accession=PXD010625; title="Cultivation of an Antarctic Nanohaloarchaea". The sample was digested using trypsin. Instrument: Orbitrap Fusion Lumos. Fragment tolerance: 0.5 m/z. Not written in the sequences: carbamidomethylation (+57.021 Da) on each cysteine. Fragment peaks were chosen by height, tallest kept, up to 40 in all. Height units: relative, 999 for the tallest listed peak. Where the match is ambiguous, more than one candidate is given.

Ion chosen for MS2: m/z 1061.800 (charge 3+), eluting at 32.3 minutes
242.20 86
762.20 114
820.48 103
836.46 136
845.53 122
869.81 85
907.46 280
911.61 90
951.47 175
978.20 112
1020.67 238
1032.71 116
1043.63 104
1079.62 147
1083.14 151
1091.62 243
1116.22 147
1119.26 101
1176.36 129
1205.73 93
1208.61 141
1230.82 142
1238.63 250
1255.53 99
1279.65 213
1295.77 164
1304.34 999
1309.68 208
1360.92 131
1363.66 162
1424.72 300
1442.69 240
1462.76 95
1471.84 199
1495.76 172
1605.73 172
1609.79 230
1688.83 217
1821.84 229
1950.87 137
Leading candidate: LQGYDPCNATLESEYYAEKDEEQFQR
Estimated confidence: very strong
Modified residues: only the fixed ones; Chemical formula: C137H199N35O51S; Calculated mass: 3182.3775 Da; Matched intensity: 52%; Bonds covered: 14 of 25; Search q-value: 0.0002
Peak identities:
ion	m/z
y(6)+	836.46
y(7)+	951.47
y(8)+	1079.62
y(9)+	1208.61
y(10)+	1279.65
y(11)+	1442.69
y(12)+	1605.73
y(14)+	1821.84
y(14)++	911.61
y(15)+	1950.87
y(16)++	1032.71
y(17)++	1083.14
y(20)++	1255.53
y(21)++	1304.34
y(21)+++	869.81
y(24)++	1471.84
b(2)+	242.20
y(11)-H2O+	1424.72
y(24)-H2O++	1462.76